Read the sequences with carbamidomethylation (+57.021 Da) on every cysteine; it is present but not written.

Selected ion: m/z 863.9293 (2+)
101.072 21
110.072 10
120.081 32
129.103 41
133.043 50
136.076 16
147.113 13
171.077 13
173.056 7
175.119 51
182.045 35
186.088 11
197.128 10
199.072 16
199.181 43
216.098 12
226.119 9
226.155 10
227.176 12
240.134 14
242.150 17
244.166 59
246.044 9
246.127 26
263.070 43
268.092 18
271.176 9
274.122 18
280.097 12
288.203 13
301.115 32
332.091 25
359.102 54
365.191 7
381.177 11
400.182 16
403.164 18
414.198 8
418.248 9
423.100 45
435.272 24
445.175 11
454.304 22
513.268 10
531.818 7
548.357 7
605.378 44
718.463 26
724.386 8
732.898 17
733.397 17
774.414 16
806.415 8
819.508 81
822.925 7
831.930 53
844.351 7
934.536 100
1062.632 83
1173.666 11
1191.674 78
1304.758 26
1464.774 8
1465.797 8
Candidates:
1. DM[Oxidation]CLEKDTLGLFLR (high, 99%)
PTMs: oxidation on M2; Chemical formula: C74H123N19O24S2; Error: +0.6 ppm; Share of listed intensity explained: 64%; Protein's organism: Homo sapiens; Neutral mass: 1725.844 Da; Order not fixed by the main ion series: none
Identified fragments:
| m/z | ion |
|---|---|
| 934.536 | y8 |
| 1062.632 | y9 |
| 819.508 | y7 |
| 1191.674 | y10 |
| 359.102 | b3-CH4SO |
| 831.930 | parent-CH4SO²⁺ |
| 175.119 | y1 |
| 133.043 | immonium C(cam) |
| 423.100 | b3 |
| 605.378 | y5 |
| 263.070 | b2 |
| 120.081 | immonium F |
| 718.463 | y6 |
| 1304.758 | y11 |
| 246.127 | int. CL-CO |
| 435.272 | y3 |
| 274.122 | int. CL |
| 403.164 | int. CLE |
| 733.397 | y12²⁺ 13C |
| 732.898 | y12²⁺ |
| 199.072 | b2-CH4SO |
| 774.414 | y13-CH4SO²⁺ |
| 288.203 | y2 |
| 1173.666 | y10-H2O |
| 271.176 | y2-NH3 |
| 418.248 | y3-NH3 |
| 806.415 | y13²⁺ |
| 724.386 | y12-NH3²⁺ |
| 531.818 | y9²⁺ |
| 844.351 | b7-CH4SO |
| 548.357 | y4 |

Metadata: The sample was prepared from Homo sapiens. Experimental condition: material: peripheral blood mononuclear cells; treatment: inflammatory stimulation; extract: nuclear proteins; method: Q Exactive LC-MS/MS. Digestion of the proteins employed trypsin. Ion dissociation was performed by HCD.